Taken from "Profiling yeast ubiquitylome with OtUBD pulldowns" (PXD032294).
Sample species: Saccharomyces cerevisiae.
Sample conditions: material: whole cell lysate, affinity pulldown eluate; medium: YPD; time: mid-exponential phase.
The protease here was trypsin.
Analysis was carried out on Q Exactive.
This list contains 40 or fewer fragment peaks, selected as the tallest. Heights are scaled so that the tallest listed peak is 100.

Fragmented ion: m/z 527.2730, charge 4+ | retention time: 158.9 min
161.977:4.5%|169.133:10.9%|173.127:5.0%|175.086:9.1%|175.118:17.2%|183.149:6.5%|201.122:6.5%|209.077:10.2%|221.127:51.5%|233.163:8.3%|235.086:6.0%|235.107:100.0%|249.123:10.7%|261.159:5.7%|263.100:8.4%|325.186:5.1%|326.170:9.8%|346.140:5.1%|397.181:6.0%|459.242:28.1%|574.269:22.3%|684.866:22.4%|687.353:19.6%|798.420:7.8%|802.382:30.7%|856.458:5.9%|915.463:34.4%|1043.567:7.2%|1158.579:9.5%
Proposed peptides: {"DFTFLNPLDKIDLDFHR": "confident"}
Modified residues: none | Calculated mass: 2105.0582 Da | Mass error: +2.2 ppm | Intensity explained: 85% | Bond coverage: 11 of 16 | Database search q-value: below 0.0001 | Species: Saccharomyces cerevisiae | Precursor neutral mass: 2105.063 Da | Order taken from the database: D1-F2, T3-F4, L5-N6, P7-L8, F15-H16
Interpreted peaks:
175.118 → y1
459.242 → y3
574.269 → y4
687.353 → y5
802.382 → y6
915.463 → y7
1043.567 → y8
1158.579 → y9
684.866 → y11++
798.420 → y13++
263.100 → b2
346.140 → b3-H2O
235.107 → a2
221.127 → FT-CO internal
233.163 → FL-CO internal
249.123 → FT internal
261.159 → FL internal
325.186 → LNP internal
326.170 → PLD internal